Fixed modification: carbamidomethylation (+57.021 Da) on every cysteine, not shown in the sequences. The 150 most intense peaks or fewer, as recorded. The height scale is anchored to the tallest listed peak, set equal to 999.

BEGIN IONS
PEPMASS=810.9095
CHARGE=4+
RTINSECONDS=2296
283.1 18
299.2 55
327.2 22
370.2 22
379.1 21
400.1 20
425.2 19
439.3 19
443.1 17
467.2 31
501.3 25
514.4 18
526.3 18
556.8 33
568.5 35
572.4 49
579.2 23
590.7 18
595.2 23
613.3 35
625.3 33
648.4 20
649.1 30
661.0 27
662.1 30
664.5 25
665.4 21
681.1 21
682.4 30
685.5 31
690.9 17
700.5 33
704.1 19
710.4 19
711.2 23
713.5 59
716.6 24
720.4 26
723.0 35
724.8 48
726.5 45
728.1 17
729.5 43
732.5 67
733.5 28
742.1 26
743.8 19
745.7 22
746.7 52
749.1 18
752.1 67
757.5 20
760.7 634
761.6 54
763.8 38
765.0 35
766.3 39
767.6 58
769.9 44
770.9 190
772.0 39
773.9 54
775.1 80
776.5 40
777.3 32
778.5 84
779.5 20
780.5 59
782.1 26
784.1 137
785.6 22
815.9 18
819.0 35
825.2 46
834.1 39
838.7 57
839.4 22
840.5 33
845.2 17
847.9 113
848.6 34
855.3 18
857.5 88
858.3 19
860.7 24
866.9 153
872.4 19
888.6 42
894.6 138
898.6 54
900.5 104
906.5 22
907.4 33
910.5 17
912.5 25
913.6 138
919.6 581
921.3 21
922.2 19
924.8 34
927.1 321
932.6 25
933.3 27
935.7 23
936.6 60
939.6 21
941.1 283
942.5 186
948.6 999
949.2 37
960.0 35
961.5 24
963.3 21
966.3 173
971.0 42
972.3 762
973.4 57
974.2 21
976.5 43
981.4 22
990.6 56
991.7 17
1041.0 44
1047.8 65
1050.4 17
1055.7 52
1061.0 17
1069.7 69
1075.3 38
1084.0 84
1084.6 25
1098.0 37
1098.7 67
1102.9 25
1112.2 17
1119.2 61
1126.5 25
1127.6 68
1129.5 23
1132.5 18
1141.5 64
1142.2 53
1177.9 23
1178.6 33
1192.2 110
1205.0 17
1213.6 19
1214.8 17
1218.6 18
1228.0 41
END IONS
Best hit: unknown

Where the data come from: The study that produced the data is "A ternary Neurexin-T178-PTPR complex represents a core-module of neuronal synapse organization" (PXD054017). The study covers Mus musculus and Rattus norvegicus. Conditions of this sample: material: brain membrane fraction; treatment: affinity purification with anti-NXPH3; method: Orbitrap Elite, CID top10. Proteolysis was carried out with trypsin. MS2 fragmentation method: CID. Fragment masses are of low resolution, good to about 0.5 m/z.